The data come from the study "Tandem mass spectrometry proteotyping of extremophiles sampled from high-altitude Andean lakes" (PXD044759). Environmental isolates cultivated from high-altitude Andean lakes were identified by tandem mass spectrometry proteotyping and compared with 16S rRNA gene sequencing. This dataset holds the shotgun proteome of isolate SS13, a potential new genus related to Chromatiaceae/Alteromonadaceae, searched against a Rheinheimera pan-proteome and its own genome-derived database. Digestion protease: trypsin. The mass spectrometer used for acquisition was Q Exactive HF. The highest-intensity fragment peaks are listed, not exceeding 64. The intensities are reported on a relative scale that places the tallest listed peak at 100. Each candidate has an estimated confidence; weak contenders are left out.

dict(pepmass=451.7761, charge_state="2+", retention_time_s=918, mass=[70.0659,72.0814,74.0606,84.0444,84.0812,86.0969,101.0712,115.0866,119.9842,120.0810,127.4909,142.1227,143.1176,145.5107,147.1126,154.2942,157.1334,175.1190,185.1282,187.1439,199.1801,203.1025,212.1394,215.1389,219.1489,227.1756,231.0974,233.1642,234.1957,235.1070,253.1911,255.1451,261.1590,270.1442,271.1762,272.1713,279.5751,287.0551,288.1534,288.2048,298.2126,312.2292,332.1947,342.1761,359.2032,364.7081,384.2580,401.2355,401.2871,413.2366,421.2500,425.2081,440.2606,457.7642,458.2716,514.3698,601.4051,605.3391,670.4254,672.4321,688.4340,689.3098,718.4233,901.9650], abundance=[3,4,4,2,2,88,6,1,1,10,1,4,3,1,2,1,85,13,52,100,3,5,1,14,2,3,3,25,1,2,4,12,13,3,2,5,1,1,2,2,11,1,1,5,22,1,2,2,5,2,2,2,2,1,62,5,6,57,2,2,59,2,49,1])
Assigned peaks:
175.1190  y(1)+ +R
272.1713  y(2)+ +P
359.2032  y(3)+ +S
458.2716  y(4)+ +V
605.3391  y(5)+ +F
718.4233  y(6)+ +L
185.1282  b(2)+ +AI
298.2126  b(3)+ +L
255.1451  y(2)-NH3+
342.1761  y(3)-NH3+
440.2606  y(4)-H2O+
157.1334  a(2)+
199.1801  IL-CO internal
227.1756  IL internal
233.1642  LF-CO internal
261.1590  LF internal
70.0659  Imm-P
72.0814  Imm-V
86.0969  Imm-L/I
120.0810  Imm-F
Rank 1: AILFVSPR
ID confidence: firm
Close rivals: none in contention
Mods: none
Precursor error: -1.0 ppm
Share of listed intensity explained: 66%
Bond coverage: 6 of 7
Precursor neutral mass: 901.538 Da
Order not shown by the fragments: A1-I2